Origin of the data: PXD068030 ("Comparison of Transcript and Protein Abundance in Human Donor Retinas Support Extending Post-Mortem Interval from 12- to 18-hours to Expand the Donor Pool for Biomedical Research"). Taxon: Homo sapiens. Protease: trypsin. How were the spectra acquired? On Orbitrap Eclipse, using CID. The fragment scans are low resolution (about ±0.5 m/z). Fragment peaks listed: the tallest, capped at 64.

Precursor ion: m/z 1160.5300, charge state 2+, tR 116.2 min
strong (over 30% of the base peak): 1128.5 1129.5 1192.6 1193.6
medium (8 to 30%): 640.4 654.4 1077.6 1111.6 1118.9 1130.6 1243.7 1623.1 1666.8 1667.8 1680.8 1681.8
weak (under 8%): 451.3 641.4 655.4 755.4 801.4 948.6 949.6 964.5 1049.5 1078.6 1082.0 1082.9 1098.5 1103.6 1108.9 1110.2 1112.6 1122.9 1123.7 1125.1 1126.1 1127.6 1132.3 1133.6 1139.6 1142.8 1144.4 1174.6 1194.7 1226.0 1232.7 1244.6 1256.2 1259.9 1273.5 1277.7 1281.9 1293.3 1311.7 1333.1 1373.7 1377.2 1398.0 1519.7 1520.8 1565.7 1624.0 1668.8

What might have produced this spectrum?
(+304.21)-SFDFFEDPFEDFFGNR
Chance of being right: 0.99

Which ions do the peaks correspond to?
1128.5	y(9)
1192.6	b(7)
1129.5	y(9) 13C
1193.6	b(7) 13C
654.4	b(3)
640.4	y(5)
1077.6	b(6)
1666.8	y(13)
1681.8	b(11) 13C
1680.8	b(11)
1243.7	y(10)
1111.6	y(9)-NH3
655.4	b(3) 13C
1565.7	b(10)
948.6	b(5)
801.4	b(4)
641.4	y(5) 13C
1244.6	y(10) 13C
755.4	y(6)
1112.6	y(9)-NH3 13C
1078.6	b(6) 13C
1519.7	y(12)
1049.5	a(6)
1174.6	b(7)-H2O